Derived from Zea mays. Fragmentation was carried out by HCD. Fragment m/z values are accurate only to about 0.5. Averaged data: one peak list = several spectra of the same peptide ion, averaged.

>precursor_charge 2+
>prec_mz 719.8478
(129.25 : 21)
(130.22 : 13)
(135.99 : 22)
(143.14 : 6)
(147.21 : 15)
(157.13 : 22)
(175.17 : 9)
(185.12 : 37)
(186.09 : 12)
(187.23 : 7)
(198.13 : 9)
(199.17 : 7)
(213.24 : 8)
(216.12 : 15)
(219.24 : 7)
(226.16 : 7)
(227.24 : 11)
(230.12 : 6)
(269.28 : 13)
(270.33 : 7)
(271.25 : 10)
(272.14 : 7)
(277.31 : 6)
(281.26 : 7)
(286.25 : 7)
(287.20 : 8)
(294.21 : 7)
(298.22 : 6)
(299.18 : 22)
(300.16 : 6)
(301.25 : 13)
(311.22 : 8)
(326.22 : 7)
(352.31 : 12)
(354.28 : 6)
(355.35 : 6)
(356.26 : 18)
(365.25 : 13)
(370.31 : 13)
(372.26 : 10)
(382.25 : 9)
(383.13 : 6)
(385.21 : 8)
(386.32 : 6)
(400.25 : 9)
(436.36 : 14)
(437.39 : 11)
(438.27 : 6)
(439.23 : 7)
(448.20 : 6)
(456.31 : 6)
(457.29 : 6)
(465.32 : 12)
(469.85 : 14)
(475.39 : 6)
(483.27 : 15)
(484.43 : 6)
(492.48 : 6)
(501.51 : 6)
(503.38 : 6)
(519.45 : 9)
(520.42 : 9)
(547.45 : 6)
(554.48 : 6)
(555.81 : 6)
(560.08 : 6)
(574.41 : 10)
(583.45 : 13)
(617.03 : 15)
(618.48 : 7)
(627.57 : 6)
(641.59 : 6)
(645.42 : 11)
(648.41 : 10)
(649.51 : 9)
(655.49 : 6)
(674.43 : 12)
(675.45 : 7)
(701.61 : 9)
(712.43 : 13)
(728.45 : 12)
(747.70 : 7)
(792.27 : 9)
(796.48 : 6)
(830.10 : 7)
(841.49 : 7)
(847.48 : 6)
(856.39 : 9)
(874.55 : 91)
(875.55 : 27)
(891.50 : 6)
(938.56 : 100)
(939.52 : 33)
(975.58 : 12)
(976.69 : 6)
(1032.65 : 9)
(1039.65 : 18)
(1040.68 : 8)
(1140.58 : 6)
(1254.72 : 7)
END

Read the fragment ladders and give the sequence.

The precursor at m/z 719.8478 with charge 2+ has a neutral mass of 1437.681 Da.

y-ion ladder, read starting at the C-terminus, from H2O plus a proton (19.018):
y1 147.21: +128.19 = K/Q
y2 294.21: +147.00 = possibly F, or M(+15.99)
y3 365.25: +71.04 = A
y4 436.36: +71.11 = A
y5 583.45: +147.09 = F
y6 712.43: +128.98 = E
y7 841.49: +129.06 = E
y8 938.56: +97.07 = P
y9 1039.65: +101.09 = T
y10 1140.58: +100.93 = T
y11 1254.72: +114.14 = N
Last y ion to whole peptide (MH+): 183.97 = a gap that fits A + L/I, or P + S (order open)

b-ion series, N-terminus onward, starting at 1.007 (a proton):
b2 185.12: +184.11 = a gap that fits A + L/I, or P + S (order open)
b3 299.18: +114.06 = N
b4 400.25: +101.07 = T
b ion 856.39: +456.14 = an unresolved gap

Partial sequence: (184.11 Da)NTTPEEFAA(147.00 Da)(K/Q).

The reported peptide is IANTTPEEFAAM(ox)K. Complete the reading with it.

- IA: calculated 184.121, observed 184.11
- M(ox): calculated 147.035, observed 147.00
Calculated mass 1437.681 Da; observed 1437.681 Da.

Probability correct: 0.99
Peak labels: y8 938.56; b2 185.12; y8 13C 939.52; b3 299.18; a2 157.13; y1-H2O 129.25; y9 1039.65; y1 147.21; b5-H2O 483.27; y8++ 469.85; y4 436.36; y5 583.45; y3 365.25; y6 712.43; a9 975.58; a4 372.26; a3 271.25; b8 856.39; b4 400.25; b4-H2O 382.25; y9 13C 1040.68; y11 1254.72; y2 294.21; y7 841.49; b3-H2O 281.26; y10 1140.58; y2-NH3 277.31